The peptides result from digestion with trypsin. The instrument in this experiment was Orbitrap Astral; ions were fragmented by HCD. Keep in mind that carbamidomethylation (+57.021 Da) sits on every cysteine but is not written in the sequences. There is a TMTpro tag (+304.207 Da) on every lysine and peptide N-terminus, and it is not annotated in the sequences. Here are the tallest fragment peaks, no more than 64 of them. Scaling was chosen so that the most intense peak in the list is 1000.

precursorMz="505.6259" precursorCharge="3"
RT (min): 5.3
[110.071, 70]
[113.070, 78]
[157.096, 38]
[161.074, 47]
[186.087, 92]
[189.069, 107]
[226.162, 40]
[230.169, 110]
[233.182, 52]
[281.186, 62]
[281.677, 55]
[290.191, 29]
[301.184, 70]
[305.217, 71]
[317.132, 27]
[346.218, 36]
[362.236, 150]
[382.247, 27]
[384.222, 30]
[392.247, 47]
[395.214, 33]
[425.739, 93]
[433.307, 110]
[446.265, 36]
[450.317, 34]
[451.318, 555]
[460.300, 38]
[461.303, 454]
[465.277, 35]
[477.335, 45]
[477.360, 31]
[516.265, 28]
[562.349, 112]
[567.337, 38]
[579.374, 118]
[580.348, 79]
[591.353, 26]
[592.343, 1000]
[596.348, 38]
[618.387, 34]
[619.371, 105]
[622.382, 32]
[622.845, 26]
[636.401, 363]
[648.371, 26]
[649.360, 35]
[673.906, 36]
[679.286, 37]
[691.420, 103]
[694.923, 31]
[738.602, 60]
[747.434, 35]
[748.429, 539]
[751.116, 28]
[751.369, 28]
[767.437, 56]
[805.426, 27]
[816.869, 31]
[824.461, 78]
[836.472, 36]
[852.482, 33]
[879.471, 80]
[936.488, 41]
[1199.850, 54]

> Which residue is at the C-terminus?
Lysine (K).

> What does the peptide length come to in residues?
9 amino acid residues.

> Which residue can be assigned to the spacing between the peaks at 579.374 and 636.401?
Taking the difference yields 57.027, in agreement with glycine (G), residue mass 57.021.

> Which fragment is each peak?
451.318 -> y1; 226.162 -> y1++; 579.374 -> y2; 290.191 -> y2++; 636.401 -> y3; 767.437 -> y4; 384.222 -> y4++; 824.461 -> y5; 362.236 -> b1; 461.303 -> b2; 592.343 -> b3; 691.420 -> b4; 748.429 -> b5; 879.471 -> b6; 936.488 -> b7; 562.349 -> y2-NH3; 281.677 -> y2-NH3++; 618.387 -> y3-H2O; 619.371 -> y3-NH3; 433.307 -> a2; 157.096 -> internal-VG; 161.074 -> internal-GM-CO; 186.087 -> internal-GQ; 189.069 -> internal-GM

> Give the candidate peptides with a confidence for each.
1) GVMVGMGQK, very strong

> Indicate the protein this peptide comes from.
Actin, cytoplasmic 2 (ACTG1, P63261), residues 42 to 50; number of other genes with the same peptide: 6.

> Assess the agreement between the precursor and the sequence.
Calculated m/z: 505.6275; error: -3.1 ppm.